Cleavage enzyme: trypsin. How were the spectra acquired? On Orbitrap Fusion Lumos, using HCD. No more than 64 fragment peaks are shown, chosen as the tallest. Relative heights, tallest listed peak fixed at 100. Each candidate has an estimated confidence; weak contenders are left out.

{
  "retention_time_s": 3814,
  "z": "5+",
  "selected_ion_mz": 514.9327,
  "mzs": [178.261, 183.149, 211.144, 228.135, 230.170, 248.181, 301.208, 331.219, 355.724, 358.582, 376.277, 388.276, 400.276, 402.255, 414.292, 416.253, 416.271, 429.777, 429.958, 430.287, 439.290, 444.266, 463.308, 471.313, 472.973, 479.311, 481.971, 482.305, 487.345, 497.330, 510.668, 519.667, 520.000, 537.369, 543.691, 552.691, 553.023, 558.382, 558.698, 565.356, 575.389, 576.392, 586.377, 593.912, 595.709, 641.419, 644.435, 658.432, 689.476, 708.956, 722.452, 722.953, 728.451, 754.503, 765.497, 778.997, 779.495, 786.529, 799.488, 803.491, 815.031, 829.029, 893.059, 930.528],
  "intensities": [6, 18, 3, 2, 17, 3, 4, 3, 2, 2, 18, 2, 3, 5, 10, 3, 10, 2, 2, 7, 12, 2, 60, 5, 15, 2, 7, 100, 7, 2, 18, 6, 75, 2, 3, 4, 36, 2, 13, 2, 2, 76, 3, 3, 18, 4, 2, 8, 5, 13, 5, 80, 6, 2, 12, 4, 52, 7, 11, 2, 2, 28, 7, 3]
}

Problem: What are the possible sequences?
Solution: (+229.16)-K(+229.16)K(+229.16)ELEEIVQPIISK(+229.16) (prob. 0.99)

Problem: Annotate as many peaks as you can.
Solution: 183.149 (int(PI-CO)), 211.144 (int(PI)), 228.135 (int(VQ)), 230.170 (cleaved tag), 358.582 (b3+++), 376.277 (y1), 439.290 (b5+++), 463.308 (y2), 482.305 (b6+++), 520.000 (b7+++), 537.369 (b3++), 553.023 (b8+++), 558.382 (y3-H2O), 576.392 (y3), 593.912 (b4++), 595.709 (b9+++), 658.432 (b5++), 689.476 (y4), 722.953 (b6++), 779.495 (b7++), 786.529 (y5), 829.029 (b8++), 893.059 (b9++)

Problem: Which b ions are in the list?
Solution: b3, b4, b5, b6, b7, b8 and b9.